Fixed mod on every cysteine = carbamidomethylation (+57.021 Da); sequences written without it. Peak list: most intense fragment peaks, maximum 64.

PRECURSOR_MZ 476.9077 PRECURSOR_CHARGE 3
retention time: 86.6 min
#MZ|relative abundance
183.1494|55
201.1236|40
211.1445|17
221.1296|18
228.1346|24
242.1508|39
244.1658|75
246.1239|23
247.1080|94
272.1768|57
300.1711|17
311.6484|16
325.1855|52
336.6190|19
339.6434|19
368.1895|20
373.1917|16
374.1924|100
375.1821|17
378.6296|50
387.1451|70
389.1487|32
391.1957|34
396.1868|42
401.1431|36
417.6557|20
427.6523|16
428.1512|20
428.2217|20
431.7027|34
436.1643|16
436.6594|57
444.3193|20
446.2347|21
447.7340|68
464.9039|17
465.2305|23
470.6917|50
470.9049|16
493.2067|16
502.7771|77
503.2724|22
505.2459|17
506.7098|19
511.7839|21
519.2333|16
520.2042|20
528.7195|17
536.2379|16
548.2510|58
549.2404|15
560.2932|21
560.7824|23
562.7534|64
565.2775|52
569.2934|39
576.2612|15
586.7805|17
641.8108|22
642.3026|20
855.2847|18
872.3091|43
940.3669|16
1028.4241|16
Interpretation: QYDINEAIALLK and a calcium ion in place of two protons (+37.947 Da), position not fixed by the fragments
Confidence in the match: possible
Other possibilities: none close
Fragment matches: 502.78 = y9-H2O^2, 872.31 = b7, 569.29 = y10^2, 389.15 = b3-H2O, 560.78 = y10-NH3^2, 503.27 = y9-NH3^2, 641.81 = y11-H2O^2, 511.78 = y9^2, 560.29 = y10-H2O^2, 446.23 = y8-H2O^2, 444.32 = y4, 642.30 = y11-NH3^2, 855.28 = b7-NH3, 470.90 = precursor-H2O^3

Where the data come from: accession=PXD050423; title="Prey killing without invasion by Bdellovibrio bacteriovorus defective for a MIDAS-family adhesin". The sample: organism: Escherichia coli prey with Bdellovibrio bacteriovorus predator; strain: B. bacteriovorus HD100 Δbd0875 on E. coli S17-1; material: empty bdelloplasts enriched by Percoll gradient; genotype: predator deletion of bd0875 (MIDAS adhesin). Protease for the digest: trypsin. Instrument: Q Exactive, HCD.